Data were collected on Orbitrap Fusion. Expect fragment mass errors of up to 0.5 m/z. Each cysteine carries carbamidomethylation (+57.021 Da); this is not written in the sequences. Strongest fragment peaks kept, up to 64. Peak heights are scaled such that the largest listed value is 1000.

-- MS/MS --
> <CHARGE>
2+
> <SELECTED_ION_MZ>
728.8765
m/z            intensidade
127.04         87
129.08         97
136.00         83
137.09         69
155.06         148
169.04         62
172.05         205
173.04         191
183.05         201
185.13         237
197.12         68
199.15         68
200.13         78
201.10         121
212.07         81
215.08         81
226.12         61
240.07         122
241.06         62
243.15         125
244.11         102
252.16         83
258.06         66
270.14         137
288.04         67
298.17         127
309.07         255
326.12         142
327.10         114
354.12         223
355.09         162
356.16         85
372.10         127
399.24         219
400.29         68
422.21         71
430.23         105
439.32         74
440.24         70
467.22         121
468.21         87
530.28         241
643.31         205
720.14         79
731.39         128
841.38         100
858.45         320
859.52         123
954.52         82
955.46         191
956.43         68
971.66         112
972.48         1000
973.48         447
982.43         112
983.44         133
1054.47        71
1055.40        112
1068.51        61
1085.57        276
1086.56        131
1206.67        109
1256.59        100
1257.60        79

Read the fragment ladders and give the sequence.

From precursor m/z 728.8765 and charge 2+, the neutral mass comes to 1455.738 Da.

From a start of water plus a proton (19.018), the y ions read from the C-terminal end:
y? 185.13: +166.11 = unidentified residues
y? 298.17: +113.04 = L/I
y? 399.24: +101.07 = T
y? 530.28: +131.04 = M
y? 643.31: +113.03 = L/I
y? 858.45: +215.14 = a gap that could be K/Q + S, or N + T
y? 972.48: +114.03 = N
y? 1085.57: +113.09 = L/I
y? 1256.59: +171.02 = a gap that could be G + N
The gap from the last y ion to the whole peptide (MH+) is 200.16, which corresponds to a gap that could be A + E, or L/I + S, or T + V

b ladder as read from the N-terminus, with a proton (1.007) as the base:
b2 201.10: +200.09 = a gap that could be A + E, or L/I + S, or T + V
b3 258.06: +56.96 = G
b4 372.10: +114.04 = N

These singly charged ions give only part of the sequence: <200.09>GNLN<215.14>LMTL<166.11>. I and L are not distinguished.

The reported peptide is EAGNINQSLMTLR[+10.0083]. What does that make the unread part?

- EA: calculated 200.080, observed 200.09
- QS: calculated 215.091, observed 215.14
- R[+10.0083]: calculated 166.109, observed 166.11
Peptide mass: 1455.738 Da (calculated).

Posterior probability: 99%
Explained peaks: b2-H2O at 183.05; y1 at 185.13; b2 at 201.10; b3-H2O at 240.07; b3 at 258.06; y2 at 298.17; b4-H2O at 354.12; b4 at 372.10; y3 at 399.24; y3 13C at 400.29; b5-H2O at 467.22; y4 at 530.28; y5 at 643.31; y7-NH3 at 841.38; y7 at 858.45; y7 13C at 859.52; y8-H2O at 954.52; y8-NH3 at 955.46; y8-NH3 13C at 956.43; y8 at 972.48; y8 13C at 973.48; y9-NH3 at 1068.51; y9 at 1085.57; y9 13C at 1086.56; y11 at 1256.59; y11 13C at 1257.60